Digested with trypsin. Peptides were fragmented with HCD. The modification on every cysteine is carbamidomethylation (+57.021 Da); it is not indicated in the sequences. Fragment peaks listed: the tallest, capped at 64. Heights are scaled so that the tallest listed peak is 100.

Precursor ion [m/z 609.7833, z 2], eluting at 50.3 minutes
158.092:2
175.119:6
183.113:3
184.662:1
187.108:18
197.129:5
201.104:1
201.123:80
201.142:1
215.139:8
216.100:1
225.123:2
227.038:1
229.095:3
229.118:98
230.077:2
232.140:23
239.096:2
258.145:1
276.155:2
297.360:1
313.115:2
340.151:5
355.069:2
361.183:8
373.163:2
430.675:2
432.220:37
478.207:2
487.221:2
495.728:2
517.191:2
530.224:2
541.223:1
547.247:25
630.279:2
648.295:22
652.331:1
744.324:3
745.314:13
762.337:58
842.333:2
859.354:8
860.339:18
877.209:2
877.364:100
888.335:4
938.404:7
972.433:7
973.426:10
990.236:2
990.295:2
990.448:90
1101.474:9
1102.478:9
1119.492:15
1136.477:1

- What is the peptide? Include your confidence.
  VEIDNTDAEGR [firm, 99%]

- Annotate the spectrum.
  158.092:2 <y1-17>
175.119:6 <y1>
183.113:3 <?>
184.662:1 <?>
187.108:18 <?>
197.129:5 <?>
201.104:1 <?>
201.123:80 <a2>
201.142:1 <?>
215.139:8 <?>
216.100:1 <int(NT)>
225.123:2 <?>
227.038:1 <?>
229.095:3 <?>
229.118:98 <b2>
230.077:2 <int(DN)>
232.140:23 <y2>
239.096:2 <?>
258.145:1 <?>
276.155:2 <?>
297.360:1 <?>
313.115:2 <?>
340.151:5 <?>
355.069:2 <?>
361.183:8 <y3>
373.163:2 <y7-17^2+>
430.675:2 <y8-17^2+>
432.220:37 <y4>
478.207:2 <?>
487.221:2 <?>
495.728:2 <y9^2+>
517.191:2 <?>
530.224:2 <y5-17>
541.223:1 <?>
547.247:25 <y5>
630.279:2 <y6-18>
648.295:22 <y6>
652.331:1 <?>
744.324:3 <y7-18>
745.314:13 <y7-17>
762.337:58 <y7>
842.333:2 <?>
859.354:8 <y8-18>
860.339:18 <y8-17>
877.209:2 <?>
877.364:100 <y8>
888.335:4 <?>
938.404:7 <?>
972.433:7 <y9-18>
973.426:10 <y9-17>
990.236:2 <?>
990.295:2 <?>
990.448:90 <y9>
1101.474:9 <y10-18>
1102.478:9 <y10-18 iso1>
1119.492:15 <y10>
1136.477:1 <?>

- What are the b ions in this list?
  b2.

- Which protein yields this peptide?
  Aminopeptidase (AZI86_18895, A0A150WDK2, Bdellovibrio bacteriovorus), residues 357 to 367; the same sequence is also encoded elsewhere (other genes: 3).